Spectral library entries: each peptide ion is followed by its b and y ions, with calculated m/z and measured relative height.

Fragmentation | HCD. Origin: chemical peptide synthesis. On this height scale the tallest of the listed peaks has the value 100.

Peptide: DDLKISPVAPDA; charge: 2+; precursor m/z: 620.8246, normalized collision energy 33
* 205.08 = 7 (y2)
* 231.06 = 2 (b2)
* 302.13 = 100 (y3)
* 344.15 = 3 (b3)
* 373.17 = 11 (y4)
* 385.21 = 2 (b7^2)
* 472.24 = 2 (y5)
* 569.29 = 1 (y6)
* 585.32 = 4 (b5)
* 672.36 = 5 (b6)
* 868.48 = 2 (b8)
* 939.51 = 6 (b9)

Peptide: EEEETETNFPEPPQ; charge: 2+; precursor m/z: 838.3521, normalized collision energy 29
* 147.08 = 4 (y1)
* 244.13 = 23 (y2)
* 259.09 = 5 (b2)
* 341.18 = 100 (y3)
* 388.14 = 2 (b3)
* 517.18 = 2 (b4)
* 567.28 = 8 (y5)
* 618.23 = 2 (b5)
* 714.35 = 6 (y6)
* 747.27 = 2 (b6)
* 848.32 = 1 (b7)
* 929.44 = 1 (y8)
* 962.36 = 2 (b8)
* 1109.43 = 6 (b9)
* 1335.52 = 1 (b11)

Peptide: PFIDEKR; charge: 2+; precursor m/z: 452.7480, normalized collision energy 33
* 175.12 = 35 (y1)
* 245.13 = 41 (b2)
* 303.21 = 28 (y2)
* 330.69 = 3 (y5^2)
* 358.21 = 2 (b3)
* 404.22 = 6 (y6^2)
* 432.26 = 31 (y3)
* 473.24 = 3 (b4)
* 547.28 = 46 (y4)
* 660.37 = 100 (y5)
* 807.44 = 89 (y6)

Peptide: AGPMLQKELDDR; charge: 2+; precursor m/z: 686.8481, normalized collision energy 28
* 175.12 = 26 (y1)
* 226.12 = 15 (b3)
* 290.15 = 100 (y2)
* 357.16 = 14 (b4)
* 405.17 = 6 (y3)
* 452.23 = 2 (y7^2)
* 470.24 = 24 (b5)
* 508.77 = 7 (y8^2)
* 518.26 = 13 (y4)
* 574.29 = 3 (y9^2)
* 598.30 = 12 (b6)
* 622.82 = 84 (y10^2)
* 647.30 = 25 (y5)
* 651.33 = 35 (y11^2)
* 726.40 = 5 (b7)
* 775.39 = 38 (y6)
* 855.44 = 8 (b8)
* 903.45 = 45 (y7)
* 968.52 = 5 (b9)
* 1016.54 = 32 (y8)
* 1083.55 = 49 (b10)
* 1147.58 = 10 (y9)
* 1198.58 = 10 (b11)

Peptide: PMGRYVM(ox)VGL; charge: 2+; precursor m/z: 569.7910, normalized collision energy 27
* 132.10 = 11 (y1)
* 189.12 = 16 (y2)
* 229.10 = 7 (b2)
* 288.19 = 10 (y3)
* 352.68 = 3 (b6^2)
* 426.20 = 100 (b7^2)
* 435.23 = 7 (y4)
* 442.22 = 2 (b4)
* 475.73 = 38 (b8^2)
* 504.24 = 35 (b9^2)
* 521.26 = 1 (y9^2)
* 605.29 = 2 (b5)
* 697.36 = 2 (y6)
* 704.35 = 17 (b6)
* 851.39 = 35 (b7)
* 910.48 = 24 (y8)
* 950.46 = 13 (b8)
* 1007.48 = 16 (b9)
* 1041.52 = 19 (y9)

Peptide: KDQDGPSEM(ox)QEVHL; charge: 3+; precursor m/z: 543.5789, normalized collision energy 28
* 132.10 = 6 (y1)
* 244.13 = 7 (b2)
* 269.16 = 71 (y2)
* 272.62 = 6 (b5^2)
* 321.15 = 11 (b6^2)
* 364.66 = 11 (b7^2)
* 368.23 = 47 (y3)
* 372.19 = 22 (b3)
* 386.69 = 63 (y6^2)
* 429.19 = 9 (b8^2)
* 451.21 = 11 (y7^2)
* 487.21 = 52 (b4)
* 497.27 = 61 (y4)
* 502.70 = 23 (b9^2)
* 543.25 = 12 (y9^2)
* 566.73 = 7 (b10^2)
* 571.76 = 17 (y10^2)
* 625.33 = 100 (y5)
* 631.25 = 9 (b11^2)
* 641.29 = 18 (b6)
* 728.32 = 54 (b7)
* 772.37 = 93 (y6)
* 857.36 = 61 (b8)
* 901.41 = 21 (y7)
* 988.44 = 26 (y8)
* 1004.40 = 5 (b9)

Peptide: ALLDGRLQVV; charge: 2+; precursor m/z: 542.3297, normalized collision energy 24
* 118.09 = 10 (y1)
* 185.13 = 78 (b2)
* 217.15 = 29 (y2)
* 298.21 = 19 (b3)
* 345.21 = 3 (y3)
* 413.24 = 8 (b4)
* 434.26 = 36 (b8^2)
* 450.27 = 52 (y8^2)
* 458.30 = 1 (y4)
* 483.79 = 41 (b9^2)
* 506.81 = 7 (y9^2)
* 614.40 = 2 (y5)
* 626.36 = 4 (b6)
* 671.42 = 25 (y6)
* 739.45 = 7 (b7)
* 786.45 = 77 (y7)
* 867.50 = 53 (b8)
* 899.53 = 100 (y8)
* 966.57 = 13 (b9)

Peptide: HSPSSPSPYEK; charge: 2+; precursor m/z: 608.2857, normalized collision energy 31
* 147.11 = 10 (y1)
* 225.10 = 100 (b2)
* 276.16 = 9 (y2)
* 389.18 = 2 (b8^2)
* 439.22 = 2 (y3)
* 536.27 = 19 (y4)
* 539.76 = 4 (y10^2)
* 593.27 = 2 (b6)
* 623.30 = 2 (y5)
* 680.30 = 11 (b7)
* 720.36 = 16 (y6)
* 807.39 = 8 (y7)
* 894.42 = 6 (y8)
* 940.42 = 6 (b9)
* 991.47 = 98 (y9)
* 1069.46 = 6 (b10)
* 1078.51 = 22 (y10)

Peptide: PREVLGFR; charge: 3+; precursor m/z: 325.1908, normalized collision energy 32
* 161.60 = 1 (y2^2)
* 175.12 = 65 (y1)
* 192.11 = 14 (b3^2)
* 241.64 = 2 (b4^2)
* 254.16 = 47 (b2)
* 322.19 = 13 (y2)
* 379.21 = 100 (y3)
* 383.20 = 71 (b3)
* 482.27 = 36 (b4)
* 492.29 = 21 (y4)

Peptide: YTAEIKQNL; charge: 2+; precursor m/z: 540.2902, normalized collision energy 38
* 132.10 = 22 (y1)
* 246.14 = 11 (y2)
* 265.12 = 62 (b2)
* 336.16 = 8 (b3)
* 374.20 = 27 (y3)
* 465.20 = 22 (b4)
* 502.30 = 100 (y4)
* 578.28 = 6 (b5)
* 615.38 = 33 (y5)
* 706.38 = 1 (b6)
* 744.43 = 11 (y6)
* 815.46 = 18 (y7)
* 834.44 = 4 (b7)
* 916.51 = 5 (y8)

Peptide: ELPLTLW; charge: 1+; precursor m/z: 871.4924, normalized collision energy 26
* 205.10 = 11 (y1)
* 243.13 = 8 (b2)
* 340.19 = 12 (b3)
* 419.23 = 9 (y3)
* 453.27 = 7 (b4)
* 554.32 = 28 (b5)
* 629.37 = 100 (y5)
* 667.40 = 21 (b6)

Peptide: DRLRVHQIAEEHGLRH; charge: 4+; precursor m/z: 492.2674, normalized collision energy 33
* 156.08 = 100 (y1)
* 241.65 = 9 (y4^2)
* 310.17 = 19 (y5^2)
* 312.18 = 2 (y2)
* 374.70 = 9 (y6^2)
* 389.23 = 4 (b6^2)
* 425.26 = 5 (y3)
* 453.26 = 7 (b7^2)
* 474.74 = 4 (y8^2)
* 482.28 = 46 (y4)
* 495.60 = 11 (b12^3)
* 509.80 = 5 (b8^2)
* 514.60 = 5 (b13^3)
* 545.32 = 9 (b9^2)
* 565.64 = 4 (y14^3)
* 604.33 = 9 (b15^3)
* 609.84 = 33 (b10^2)
* 619.34 = 7 (y5)
* 674.36 = 39 (b11^2)

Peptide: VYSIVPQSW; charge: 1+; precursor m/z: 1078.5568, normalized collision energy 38
* 205.10 = 35 (y1)
* 263.14 = 88 (b2)
* 292.13 = 27 (y2)
* 350.17 = 100 (b3)
* 420.19 = 12 (y3)
* 463.26 = 10 (b4)
* 517.24 = 53 (y4)
* 616.31 = 4 (y5)